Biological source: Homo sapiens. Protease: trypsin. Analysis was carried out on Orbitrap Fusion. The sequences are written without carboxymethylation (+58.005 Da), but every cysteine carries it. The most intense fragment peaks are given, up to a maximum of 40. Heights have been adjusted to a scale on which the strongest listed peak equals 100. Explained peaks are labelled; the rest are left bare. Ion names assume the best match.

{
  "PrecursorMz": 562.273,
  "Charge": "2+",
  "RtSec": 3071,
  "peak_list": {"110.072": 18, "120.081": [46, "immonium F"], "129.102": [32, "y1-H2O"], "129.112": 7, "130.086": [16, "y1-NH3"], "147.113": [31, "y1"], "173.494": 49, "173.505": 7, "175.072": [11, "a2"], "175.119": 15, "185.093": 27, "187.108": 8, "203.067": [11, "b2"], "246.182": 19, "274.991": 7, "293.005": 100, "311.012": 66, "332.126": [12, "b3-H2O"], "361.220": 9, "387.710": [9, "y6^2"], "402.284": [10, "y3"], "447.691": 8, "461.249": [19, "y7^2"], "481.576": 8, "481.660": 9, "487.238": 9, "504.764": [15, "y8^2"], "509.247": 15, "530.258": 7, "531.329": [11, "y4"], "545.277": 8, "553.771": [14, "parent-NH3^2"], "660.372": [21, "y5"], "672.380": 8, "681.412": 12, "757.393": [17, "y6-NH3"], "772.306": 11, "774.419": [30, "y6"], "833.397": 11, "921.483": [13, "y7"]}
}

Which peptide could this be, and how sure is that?
DSFNEEVRK, 99%

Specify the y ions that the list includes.
y1, y3, y4, y5, y6, y7 and y8.

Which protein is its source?
Integrin beta-5 (ITGB5, P18084), residues 228 to 236.

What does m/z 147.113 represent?
Ion: y1. m/z: 147.113. Corresponds to the last residue (K), charge 1+.

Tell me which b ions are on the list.
b2.